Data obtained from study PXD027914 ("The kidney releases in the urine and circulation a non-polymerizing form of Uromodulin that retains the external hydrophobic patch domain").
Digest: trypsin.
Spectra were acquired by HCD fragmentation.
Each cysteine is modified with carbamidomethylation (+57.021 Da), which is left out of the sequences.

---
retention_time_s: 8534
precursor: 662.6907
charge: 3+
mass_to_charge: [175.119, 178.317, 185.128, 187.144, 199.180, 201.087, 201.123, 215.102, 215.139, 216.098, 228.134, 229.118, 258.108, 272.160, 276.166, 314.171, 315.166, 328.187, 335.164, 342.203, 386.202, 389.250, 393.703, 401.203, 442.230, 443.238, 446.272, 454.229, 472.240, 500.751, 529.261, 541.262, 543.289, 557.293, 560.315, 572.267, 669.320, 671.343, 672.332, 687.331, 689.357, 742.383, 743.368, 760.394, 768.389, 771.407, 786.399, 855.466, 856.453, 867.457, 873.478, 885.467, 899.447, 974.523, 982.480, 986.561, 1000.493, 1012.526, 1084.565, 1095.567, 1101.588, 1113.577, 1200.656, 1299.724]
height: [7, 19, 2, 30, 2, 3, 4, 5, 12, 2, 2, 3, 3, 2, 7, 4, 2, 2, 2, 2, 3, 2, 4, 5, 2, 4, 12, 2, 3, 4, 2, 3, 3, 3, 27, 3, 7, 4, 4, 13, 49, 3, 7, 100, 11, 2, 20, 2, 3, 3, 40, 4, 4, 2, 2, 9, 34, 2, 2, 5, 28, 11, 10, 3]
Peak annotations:
ion	m/z
y1+ +R	175.119
y2+ +T	276.166
y3+ +L	389.250
y4+ +G	446.272
y5+ +N	560.315
y6+ +E	689.357
y7+ +A	760.394
y8+ +L	873.478
y9+ +L	986.561
y10+ +D	1101.588
y11+ +V	1200.656
y12+ +V	1299.724
b2+ +TL	215.139
b3+ +G	272.160
b4+ +E	401.203
b5+ +A	472.240
b7+ +SQ	687.331
b8+ +V	786.399
b9+ +V	885.467
b10+ +D	1000.493
b11+ +L	1113.577
y5-NH3+	543.289
y6-H2O+	671.343
y6-NH3+	672.332
y7-H2O+	742.383
y7-NH3+	743.368
y8-H2O+	855.466
y8-NH3+	856.453
y10-NH3+	1084.565
b5-H2O+	454.229
b6-H2O+	541.262
b7-H2O+	669.320
b8-H2O+	768.389
b9-H2O+	867.457
b10-H2O+	982.480
b11-H2O+	1095.567
a2+	187.144
internal-LA	185.128
internal-EA	201.087
internal-DL-CO	201.123
internal-VD	215.102
internal-SQ	216.098
internal-QV	228.134
internal-DL	229.118
internal-GEA	258.108
internal-VVD	314.171
internal-SQV	315.166
internal-VDL	328.187
internal-DLL	342.203
internal-ASQV	386.202
internal-QVVD	442.230
Best hit: TLGEASQVVDLLAENGLTR
Confidence: almost certain
Modifications: none | Formula: C84H144N24O31 | Monoisotopic mass: 1985.0429 Da | Precursor error: +3.7 ppm | Matched intensity: 91%